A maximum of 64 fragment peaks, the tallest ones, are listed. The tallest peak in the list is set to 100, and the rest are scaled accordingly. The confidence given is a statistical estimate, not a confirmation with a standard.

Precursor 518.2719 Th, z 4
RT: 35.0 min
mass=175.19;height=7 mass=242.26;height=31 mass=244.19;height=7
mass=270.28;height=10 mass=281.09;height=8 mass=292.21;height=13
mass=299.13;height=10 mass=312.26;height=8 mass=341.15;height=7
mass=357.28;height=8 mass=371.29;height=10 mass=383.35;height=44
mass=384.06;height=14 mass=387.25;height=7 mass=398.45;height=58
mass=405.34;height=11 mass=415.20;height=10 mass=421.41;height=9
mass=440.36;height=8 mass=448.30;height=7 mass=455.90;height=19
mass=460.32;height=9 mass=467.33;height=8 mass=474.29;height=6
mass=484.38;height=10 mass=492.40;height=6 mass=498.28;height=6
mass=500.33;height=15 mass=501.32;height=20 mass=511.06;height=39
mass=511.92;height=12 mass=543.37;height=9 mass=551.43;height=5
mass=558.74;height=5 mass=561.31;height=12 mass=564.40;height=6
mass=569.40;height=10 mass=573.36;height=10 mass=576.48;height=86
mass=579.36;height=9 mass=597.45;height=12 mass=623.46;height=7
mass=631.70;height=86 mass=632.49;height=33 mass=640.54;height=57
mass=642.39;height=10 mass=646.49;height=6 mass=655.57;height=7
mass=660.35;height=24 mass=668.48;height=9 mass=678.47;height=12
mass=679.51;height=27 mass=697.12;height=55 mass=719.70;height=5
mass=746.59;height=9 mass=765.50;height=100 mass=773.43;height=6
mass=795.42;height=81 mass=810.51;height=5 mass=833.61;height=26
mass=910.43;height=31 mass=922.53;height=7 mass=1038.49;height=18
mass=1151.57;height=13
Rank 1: SGFLSSVLQLQDPEEKHR
ID confidence: almost certain
Lower-ranked matches: n/a
Modifications: none | Calculated mass: 2069.0542 Da | Mass error: +2.1 ppm | Cleavages seen: 13 of 17 | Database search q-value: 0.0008 | Observed mass: 2069.058 Da | Order taken from the database: S1-F3, P13-E14
Interpreted peaks:
175.19,y1
292.21,b3
312.26,y2
387.25,b4-H2O
398.45,y6²⁺
405.34,b4
440.36,y3
455.90,y7²⁺
460.32,b9²⁺
474.29,b5-H2O
498.28,y12³⁺
561.31,b6-H2O
569.40,y4
576.48,y9²⁺
579.36,b6
640.54,y10²⁺
660.35,b7-H2O
697.12,y11²⁺
746.59,y12²⁺
773.43,b8-H2O
795.42,y6
833.61,y14²⁺
910.43,y7
1038.49,y8
1151.57,y9

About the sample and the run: The sample was digested using trypsin. Acquired on Orbitrap Fusion Lumos. The fragment scans are low resolution (about ±0.5 m/z).